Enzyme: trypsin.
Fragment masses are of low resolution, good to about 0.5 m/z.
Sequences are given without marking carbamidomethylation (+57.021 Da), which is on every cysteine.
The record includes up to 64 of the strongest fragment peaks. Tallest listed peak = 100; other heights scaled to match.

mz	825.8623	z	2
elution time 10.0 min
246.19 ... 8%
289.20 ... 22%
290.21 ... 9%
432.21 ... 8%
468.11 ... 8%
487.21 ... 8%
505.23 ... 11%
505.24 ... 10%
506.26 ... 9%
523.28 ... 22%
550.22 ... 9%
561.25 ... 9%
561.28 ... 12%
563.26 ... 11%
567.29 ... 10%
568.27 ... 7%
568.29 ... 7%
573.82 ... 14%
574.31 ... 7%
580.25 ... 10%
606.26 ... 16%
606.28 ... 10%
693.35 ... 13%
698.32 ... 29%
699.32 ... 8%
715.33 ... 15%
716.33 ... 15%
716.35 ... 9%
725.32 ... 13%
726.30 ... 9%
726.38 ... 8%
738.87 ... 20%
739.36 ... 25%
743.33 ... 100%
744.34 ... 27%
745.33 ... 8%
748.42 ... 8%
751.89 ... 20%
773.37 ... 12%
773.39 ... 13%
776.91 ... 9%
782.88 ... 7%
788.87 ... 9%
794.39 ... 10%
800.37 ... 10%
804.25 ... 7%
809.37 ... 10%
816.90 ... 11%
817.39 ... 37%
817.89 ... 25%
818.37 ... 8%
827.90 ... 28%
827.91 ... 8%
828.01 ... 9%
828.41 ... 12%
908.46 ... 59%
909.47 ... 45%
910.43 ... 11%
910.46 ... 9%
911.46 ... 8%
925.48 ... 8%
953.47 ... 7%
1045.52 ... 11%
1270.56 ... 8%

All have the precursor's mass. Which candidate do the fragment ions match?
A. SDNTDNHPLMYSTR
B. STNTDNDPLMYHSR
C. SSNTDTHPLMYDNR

SSNTDTHPLMYDNR, labeled C. b and y ion matches: 3 for A, 3 for B and 12 for C.

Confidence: almost certain, 99%
Peak identities: b(7) 743.33; y(7) 908.46; y(5) 698.32; b(7) iso1 744.34; y(8)++ 523.28; y(2) or b(3) 289.20; y(12)++ or b(13)++ 738.87; b(6) 606.26; a(7) 715.33; y(9)++ 573.82; b(7)-H2O 725.32; y(8) 1045.52; p-H2O++ 816.90; b(5) 505.23; y(4) 567.29; y(6)-NH3 794.39; y(4)-NH3 550.22; y(5) iso1 699.32; b(5)-H2O 487.21; a(9) 925.48; b(9) 953.47